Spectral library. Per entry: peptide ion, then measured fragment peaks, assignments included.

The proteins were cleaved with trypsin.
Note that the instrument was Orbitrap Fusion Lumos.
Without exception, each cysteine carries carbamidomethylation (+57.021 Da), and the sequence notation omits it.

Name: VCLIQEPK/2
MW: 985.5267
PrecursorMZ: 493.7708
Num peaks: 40
110.071 3
117.102 36
129.102 7 y1-H2O
130.086 3 y1-NH3
133.043 7 imm C(cam)
143.118 9
147.113 8 y1
157.133 3
169.096 3
199.180 3 int(LI-CO)
226.154 8 y2-H2O
227.175 4 int(LI)
232.111 17 a2
240.098 3 int(QE-H2O)
242.150 6 int(IQ)
243.079 19
244.165 55 y2
246.127 20 int(CL-CO)
258.108 16 int(QE)
260.106 47 b2
274.122 12 int(CL)
282.180 7
355.193 16 y3-H2O
355.243 8
371.192 8 int(IQE)
373.196 11
387.207 7 int(CLI)
483.257 7 y4-H2O
484.244 11 y4-NH3
484.775 3
501.265 21 y4
575.331 5
614.350 59 y5
644.305 6
686.386 3
687.381 7
727.434 100 y6
869.452 8 y7-H2O
870.444 3 y7-NH3
887.463 65 y7
Assignment confidence: secure

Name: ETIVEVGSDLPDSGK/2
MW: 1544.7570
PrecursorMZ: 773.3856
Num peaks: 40
185.092 4
185.164 6 int(IV-CO)
195.076 7
201.123 5 int(VE-CO)
203.103 6 a2
213.087 30 b2-H2O
213.159 6 int(IV)
215.138 4 int(TI)
229.118 15 int(VE)
231.097 18 b2
280.166 4
291.166 20 y3
298.176 4
300.119 4 int(PDS)
308.159 10
326.170 41 b3-H2O
342.200 7 int(IVE)
344.180 19 b3
373.170 4 int(EVGS)
397.241 7
406.193 5 y4
415.253 3 a4
425.239 13 b4-H2O
441.195 5 int(DLPD)
443.247 10 b4
455.212 3
470.182 3
485.235 11 y5-H2O
503.245 100 y5
554.281 8 b5-H2O
572.291 6 b5
616.328 29 y6
731.358 7 y7
818.387 11 y8
857.397 4 y9-H2O
875.409 58 y9
974.476 33 y10
1085.508 7 y11-H2O
1103.519 32 y11
1202.588 19 y12
Assignment confidence: secure

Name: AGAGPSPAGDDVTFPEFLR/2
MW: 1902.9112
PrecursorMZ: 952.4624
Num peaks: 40
115.087 4
141.102 4 int(PA-CO)
155.081 5 int(GP)
157.097 5 int(PS-CO)
167.081 5 int(PS-H2O)
169.098 5 int(PA)
175.119 10 y1
185.092 7 int(PS)
212.103 6
224.102 4 int(GPS-H2O)
242.114 8 int(GPS)
248.070 8
257.124 5 b4
292.132 12
295.139 4
325.184 4
341.144 8 int(PAGD)
353.177 5
379.161 6
405.181 4
423.196 14 b6-H2O
435.270 11 y3
441.207 6 b6
456.172 11 int(PAGDD)
644.339 6 y5-NH3
661.365 48 y5
808.435 19 y6
909.481 34 y7
970.459 4
971.468 5
1008.551 29 y8
1083.538 11
1123.578 26 y9
1182.603 12
1238.602 10 y10
1295.622 47 y11
1366.657 11 y12
1463.713 100 y13
1550.772 6
1551.758 9
Assignment confidence: secure

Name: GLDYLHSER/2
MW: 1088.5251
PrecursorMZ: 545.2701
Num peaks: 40
101.071 5
110.071 9 imm H
129.102 9
136.076 18 imm Y
143.118 68 a2
147.112 10
171.113 43 b2
175.119 17 y1
228.134 31
240.129 4
249.160 4
251.102 13 int(DY-CO)
257.162 24
258.140 25
259.148 27
270.180 15
271.184 19
275.171 64
279.098 6 int(DY)
286.139 38 b3
287.207 7
288.210 9
340.205 5
374.239 32
375.242 61
391.192 35 y3
398.240 4
399.243 11
421.208 11 a4
449.204 10 b4
474.308 4
511.225 6 y4-NH3
516.761 5 y8++
528.250 100 y4
528.322 8
641.336 57 y5
804.399 52 y6
902.401 5 y7-NH3
919.425 80 y7
1071.529 6
Assignment confidence: secure